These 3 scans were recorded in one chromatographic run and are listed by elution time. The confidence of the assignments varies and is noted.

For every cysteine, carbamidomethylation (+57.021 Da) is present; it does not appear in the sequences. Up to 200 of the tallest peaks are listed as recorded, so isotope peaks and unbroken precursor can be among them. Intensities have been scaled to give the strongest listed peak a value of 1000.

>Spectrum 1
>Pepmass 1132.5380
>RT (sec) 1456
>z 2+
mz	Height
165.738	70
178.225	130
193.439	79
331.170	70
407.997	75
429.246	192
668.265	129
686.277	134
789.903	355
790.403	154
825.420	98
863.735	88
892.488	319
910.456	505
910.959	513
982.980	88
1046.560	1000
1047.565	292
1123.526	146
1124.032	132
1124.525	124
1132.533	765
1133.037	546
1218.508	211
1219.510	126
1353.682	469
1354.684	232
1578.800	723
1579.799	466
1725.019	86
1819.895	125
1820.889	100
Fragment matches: 429.246: y5 | 892.488: y10 | 1046.560: y12 | 1353.682: y15 | 1578.800: y18 | 789.903: y18^2 | 825.420: y19^2 | 1819.895: y21 | 910.456: y21^2 | 686.277: b8 | 1218.508: b14 | 668.265: b8-18 | 1123.526: p-18^2 | 1132.533: p^2 | 790.403: y18^2 13C | 910.959: y21^2 13C | 1047.565: y12 13C | 1124.032: p-18^2 13C | 1124.525: p-18^2 13C2 | 1133.037: p^2 13C | 1219.510: b14 13C | 1354.684: y15 13C | 1579.799: y18 13C | 1820.889: y21 13C
First choice: GENGSP[Oxidation]GAPGAP[Oxidation]GHPGPP[Oxidation]GPVGPAGK
Certainty: 35%

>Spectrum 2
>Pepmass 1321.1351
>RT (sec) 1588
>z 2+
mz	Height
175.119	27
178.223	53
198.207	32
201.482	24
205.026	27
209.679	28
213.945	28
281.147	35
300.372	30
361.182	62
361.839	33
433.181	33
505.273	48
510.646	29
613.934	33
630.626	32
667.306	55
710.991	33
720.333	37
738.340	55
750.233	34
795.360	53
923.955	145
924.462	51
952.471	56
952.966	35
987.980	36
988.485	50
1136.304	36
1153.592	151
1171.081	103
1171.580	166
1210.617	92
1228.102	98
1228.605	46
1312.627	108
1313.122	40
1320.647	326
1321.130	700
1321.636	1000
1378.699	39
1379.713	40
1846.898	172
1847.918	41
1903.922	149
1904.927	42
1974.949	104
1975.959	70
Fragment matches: 175.119: y1 | 361.182: y3 | 1153.592: y11 | 1210.617: y12 | 1378.699: y14 | 1846.898: y20 | 923.955: y20^2 | 1903.922: y21 | 952.471: y21^2 | 1974.949: y22 | 987.980: y22^2 | 1171.081: y26^2 | 1228.102: y28^2 | 667.306: b8 | 738.340: b9 | 795.360: b10 | 720.333: b9-18 | 1312.627: p-17^2 | 1321.130: p^2 | 924.462: y20^2 13C | 952.966: y21^2 13C | 988.485: y22^2 13C | 1171.580: y26^2 13C | 1228.605: y28^2 13C | 1313.122: p-17^2 13C | 1321.636: p^2 13C | 1379.713: y14 13C | 1904.927: y21 13C | 1975.959: y22 13C
First choice: GEGGPP[Oxidation]GVAGPP[Oxidation]GGSGPAGP[Oxidation]P[Oxidation]GPQGVKGER
Certainty: 15%
Lower-ranked matches: GEGGPP[Oxidation]GVAGPP[Oxidation]GGSGPAGPP[Oxidation]GP[Oxidation]QGVKGER (prob. 15%)
Localization is not certain.

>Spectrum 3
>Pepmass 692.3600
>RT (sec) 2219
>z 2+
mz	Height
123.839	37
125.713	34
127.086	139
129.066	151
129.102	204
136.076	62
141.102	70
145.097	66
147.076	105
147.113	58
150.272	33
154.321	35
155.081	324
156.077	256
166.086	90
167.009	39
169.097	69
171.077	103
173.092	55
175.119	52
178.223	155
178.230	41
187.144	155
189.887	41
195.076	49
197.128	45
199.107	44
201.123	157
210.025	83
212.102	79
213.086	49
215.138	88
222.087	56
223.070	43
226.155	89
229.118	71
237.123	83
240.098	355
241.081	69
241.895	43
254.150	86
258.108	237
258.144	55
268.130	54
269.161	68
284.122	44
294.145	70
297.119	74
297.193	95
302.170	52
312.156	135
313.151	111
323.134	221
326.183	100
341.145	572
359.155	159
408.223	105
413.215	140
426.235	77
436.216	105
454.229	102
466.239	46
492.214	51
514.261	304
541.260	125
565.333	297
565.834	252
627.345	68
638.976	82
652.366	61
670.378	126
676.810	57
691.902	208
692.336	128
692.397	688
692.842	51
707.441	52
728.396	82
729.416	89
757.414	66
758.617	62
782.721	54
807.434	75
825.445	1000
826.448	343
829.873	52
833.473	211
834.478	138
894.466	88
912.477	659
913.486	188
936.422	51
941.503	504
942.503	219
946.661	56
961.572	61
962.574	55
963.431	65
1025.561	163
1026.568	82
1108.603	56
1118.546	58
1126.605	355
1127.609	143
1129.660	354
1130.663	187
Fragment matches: 156.077: y1 | 269.161: y2 | 326.183: y3 | 413.215: y4 | 514.261: y5 | 627.345: y6 | 728.396: y7 | 825.445: y8 | 912.477: y9 | 1025.561: y10 | 1126.605: y11 | 258.108: b2 | 359.155: b3 | 807.434: y8-18 | 894.466: y9-18 | 1108.603: y11-18 | 240.098: b2-18 | 241.081: b2-17 | 341.145: b3-18 | 454.229: b4-18 | 541.260: b5-18 | 187.144: int. TL-28 | 197.128: int. TL-18 | 199.107: int. PT | 201.123: int. LS | 215.138: int. TL | 258.144: int. SGL | 302.170: int. TLS | 826.448: y8 13C | 913.486: y9 13C | 1026.568: y10 13C | 1127.609: y11 13C
First choice: EQTLSPTITSGLH
Certainty: 99%
Elemental formula: C59H98N16O22
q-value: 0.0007

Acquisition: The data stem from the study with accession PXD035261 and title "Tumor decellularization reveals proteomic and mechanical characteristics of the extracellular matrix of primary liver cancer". Biological source: Homo sapiens. Proteins were digested with trypsin. MS/MS on Orbitrap Fusion Lumos, fragmentation by HCD.